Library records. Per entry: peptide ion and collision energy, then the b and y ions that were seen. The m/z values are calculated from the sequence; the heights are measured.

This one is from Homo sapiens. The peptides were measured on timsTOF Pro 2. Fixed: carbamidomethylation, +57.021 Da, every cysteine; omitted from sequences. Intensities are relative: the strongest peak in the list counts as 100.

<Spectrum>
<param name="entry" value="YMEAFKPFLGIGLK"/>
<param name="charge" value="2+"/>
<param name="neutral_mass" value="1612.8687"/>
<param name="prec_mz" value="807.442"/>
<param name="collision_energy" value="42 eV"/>
<mzs>260.1969 295.1111 317.2183 424.1537 430.3024 487.3239 495.1908 600.4079 642.2592 770.3542 844.5291 972.6241 1119.6925 1184.5809 1190.7296 1297.6649 1319.7722 1354.6864 1450.8126 1467.7705</mzs>
<intensities>26 4 53 100 54 51 93 68 62 27 94 28 29 50 22 36 27 22 37 21</intensities>
<label>"y2" "b2" "y3" "b3" "y4" "y5" "b4" "y6" "b5" "b6" "y8" "y9" "y10" "b10" "y11" "b11" "y12" "b12" "y13" "b13"</label>
</Spectrum>

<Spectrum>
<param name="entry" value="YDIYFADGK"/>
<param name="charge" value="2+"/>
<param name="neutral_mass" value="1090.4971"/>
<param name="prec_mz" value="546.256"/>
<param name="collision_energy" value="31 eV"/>
<mzs>279.0975 392.1816 700.3301 813.4141 928.4411</mzs>
<intensities>88 100 26 52 67</intensities>
<label>"b2" "b3" "y6" "y7" "y8"</label>
</Spectrum>

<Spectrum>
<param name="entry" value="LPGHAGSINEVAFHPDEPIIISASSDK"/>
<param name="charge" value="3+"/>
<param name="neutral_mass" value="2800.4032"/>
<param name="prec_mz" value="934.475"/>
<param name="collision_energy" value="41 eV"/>
<mzs>476.2616 594.2729 686.3538 707.3570 715.8624 847.4421 886.4235 934.9500 976.4847 977.9915 1030.5779 1163.5817 1199.1002 1371.7002 1430.7175</mzs>
<intensities>77 79 82 17 100 92 84 87 64 52 46 69 77 31 40</intensities>
<label>"b5" "y6" "y13^2" "y7" "b14^2" "b9" "b17^2" "b18^2" "b10" "y18^2" "y10" "y22^2" "y23^2" "y13" "b14"</label>
</Spectrum>

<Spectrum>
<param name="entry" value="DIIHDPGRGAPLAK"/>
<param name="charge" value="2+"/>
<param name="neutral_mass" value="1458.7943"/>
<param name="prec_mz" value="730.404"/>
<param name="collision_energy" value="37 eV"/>
<mzs>428.2867 479.2613 594.2882 691.3409 866.5207 904.4636 961.4850 981.5476 1032.5221 1118.6066</mzs>
<intensities>93 71 87 38 33 100 69 51 82 77</intensities>
<label>"y4" "b4" "b5" "b6" "y9" "b8" "b9" "y10" "b10" "y11"</label>
</Spectrum>

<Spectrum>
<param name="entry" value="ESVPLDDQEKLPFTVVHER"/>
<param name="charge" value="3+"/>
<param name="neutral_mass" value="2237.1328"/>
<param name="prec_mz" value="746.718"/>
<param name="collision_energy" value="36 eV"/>
<mzs>441.2205 492.7667 540.2889 613.3562 639.3573 740.4050 749.8748 799.4203 856.9338 887.4734 913.4758 962.0021 984.5261 1011.5364 1055.0524 1097.6102 1254.6212</mzs>
<intensities>29 37 38 52 44 65 18 53 43 32 13 100 32 60 52 15 26</intensities>
<label>"y3" "y8^2" "y4" "y10^2" "y5" "y6" "b13^2" "y13^2" "y14^2" "y7" "y15^2" "y16^2" "y8" "y17^2" "y18^2" "y9" "b11"</label>
</Spectrum>

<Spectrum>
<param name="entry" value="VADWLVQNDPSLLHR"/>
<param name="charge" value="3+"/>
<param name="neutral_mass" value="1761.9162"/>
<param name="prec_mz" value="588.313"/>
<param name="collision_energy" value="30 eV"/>
<mzs>472.2191 540.2833 585.3031 589.8174 646.3595 722.4308 796.9126 832.4312 837.4577 951.5007 1041.5000</mzs>
<intensities>52 32 50 47 49 29 100 37 45 37 38</intensities>
<label>"b4" "y9^2" "b5" "y10^2" "y11^2" "y6" "y13^2" "y14^2" "y7" "y8" "b9"</label>
</Spectrum>

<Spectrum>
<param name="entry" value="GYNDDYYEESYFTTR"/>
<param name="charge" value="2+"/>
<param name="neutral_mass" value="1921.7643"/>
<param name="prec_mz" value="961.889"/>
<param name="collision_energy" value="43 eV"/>
<mzs>221.0921 377.2143 450.1619 524.2827 565.1889 687.3461 728.2522 774.3781 891.3156 903.4207 1020.3582 1032.4633 1149.4008 1195.5266 1236.4327 1358.5900 1399.4961 1473.6168 1647.6122</mzs>
<intensities>35 55 55 41 55 44 35 55 61 19 37 19 39 100 31 27 27 31 37</intensities>
<label>"b2" "y3" "b4" "y4" "b5" "y5" "b6" "y6" "b7" "y7" "b8" "y8" "b9" "y9" "b10" "y10" "b11" "y11" "b13"</label>
</Spectrum>

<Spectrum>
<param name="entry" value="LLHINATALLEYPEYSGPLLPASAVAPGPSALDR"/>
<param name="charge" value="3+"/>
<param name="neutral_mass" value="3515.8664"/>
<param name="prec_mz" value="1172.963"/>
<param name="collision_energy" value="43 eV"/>
<mzs>812.4261 1048.5568 1053.5687 1105.0988 1164.5972 1308.6907 1352.7573 1353.2311</mzs>
<intensities>49 68 29 100 88 33 33 44</intensities>
<label>"y8" "b19^2" "y11" "b20^2" "y23^2" "y14" "b12" "b26^2"</label>
</Spectrum>

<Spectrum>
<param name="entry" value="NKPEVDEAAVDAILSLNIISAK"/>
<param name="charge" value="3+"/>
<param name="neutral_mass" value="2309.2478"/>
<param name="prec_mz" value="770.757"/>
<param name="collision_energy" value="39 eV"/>
<mzs>418.2660 469.2405 584.7776 645.3930 733.3803 758.4771 812.3785 845.5091 883.4156 890.4598 954.4527 958.5931 1071.6772 1142.7144 1239.5852 1257.7413</mzs>
<intensities>76 55 81 66 73 45 55 39 53 100 54 39 39 60 23 25</intensities>
<label>"y4" "b4" "b11^2" "y6" "b14^2" "y7" "b7" "y8" "b8" "b17^2" "b9" "y9" "y10" "y11" "b12" "y12"</label>
</Spectrum>

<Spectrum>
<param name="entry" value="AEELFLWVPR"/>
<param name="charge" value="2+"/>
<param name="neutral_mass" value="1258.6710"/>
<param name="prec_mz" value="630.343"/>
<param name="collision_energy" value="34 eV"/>
<mzs>272.1717 330.1296 371.2401 443.2137 557.3195 590.2820 670.4035 703.3661 817.4719 889.4454 930.5560 988.5139 1059.5986</mzs>
<intensities>82 54 35 76 91 100 82 86 86 47 98 28 53</intensities>
<label>"y2" "b3" "y3" "b4" "y4" "b5" "y5" "b6" "y6" "b7" "y7" "b8" "y8"</label>
</Spectrum>

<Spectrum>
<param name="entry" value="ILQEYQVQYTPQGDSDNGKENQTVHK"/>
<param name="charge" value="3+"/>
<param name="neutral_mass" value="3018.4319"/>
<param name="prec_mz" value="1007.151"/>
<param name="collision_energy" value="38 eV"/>
<mzs>484.2766 484.2878 647.3399 874.4669 1009.4641 1123.0276 1165.5887 1397.1392</mzs>
<intensities>100 75 44 53 53 88 31 53</intensities>
<label>"b4" "y4" "b5" "b7" "y18^2" "y20^2" "b9" "y24^2"</label>
</Spectrum>

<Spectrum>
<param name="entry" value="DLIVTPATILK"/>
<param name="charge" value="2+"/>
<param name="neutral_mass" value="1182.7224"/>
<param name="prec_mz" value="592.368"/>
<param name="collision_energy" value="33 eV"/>
<mzs>229.1183 342.2024 474.3286 542.3184 545.3657 642.4185 743.4662 842.5346 955.6187</mzs>
<intensities>24 54 100 41 46 71 83 69 62</intensities>
<label>"b2" "b3" "y4" "b5" "y5" "y6" "y7" "y8" "y9"</label>
</Spectrum>